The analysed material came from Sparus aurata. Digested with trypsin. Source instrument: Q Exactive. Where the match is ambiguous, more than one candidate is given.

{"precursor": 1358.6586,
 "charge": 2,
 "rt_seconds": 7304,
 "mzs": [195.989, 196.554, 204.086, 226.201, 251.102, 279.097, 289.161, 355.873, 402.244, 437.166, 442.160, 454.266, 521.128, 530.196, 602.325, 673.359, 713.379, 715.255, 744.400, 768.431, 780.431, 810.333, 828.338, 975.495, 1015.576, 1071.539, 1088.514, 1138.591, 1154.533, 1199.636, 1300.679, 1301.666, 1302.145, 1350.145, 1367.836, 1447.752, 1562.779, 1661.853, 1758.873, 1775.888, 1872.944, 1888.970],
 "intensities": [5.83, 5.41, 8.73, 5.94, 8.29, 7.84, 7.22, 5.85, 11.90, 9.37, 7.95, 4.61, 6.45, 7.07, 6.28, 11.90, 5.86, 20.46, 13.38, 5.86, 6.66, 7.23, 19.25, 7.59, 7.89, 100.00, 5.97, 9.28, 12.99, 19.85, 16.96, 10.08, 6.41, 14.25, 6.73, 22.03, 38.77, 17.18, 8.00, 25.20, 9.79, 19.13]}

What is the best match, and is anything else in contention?
DYYSGEILNVDFTKPTEAAAEINR
Certainty: 0.99
Alternative assignments: -

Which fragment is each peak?
a2: 251.102
b2: 279.097
y2: 289.161
y3: 402.244
internal YSGE: 437.166
b3: 442.160
y5: 602.325
y6: 673.359
b6: 715.255
y7: 744.400
b7-H2O: 810.333
b7: 828.338
y10: 1071.539
b10: 1154.533
y11: 1199.636
y12: 1300.679
p-NH3++: 1350.145
y13: 1447.752
y14: 1562.779
y15: 1661.853
y16-NH3: 1758.873
y16: 1775.888
y17: 1888.970

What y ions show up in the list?
y2, y3, y5, y6, y7, y10, y11, y12, y13, y14, y15, y16 and y17.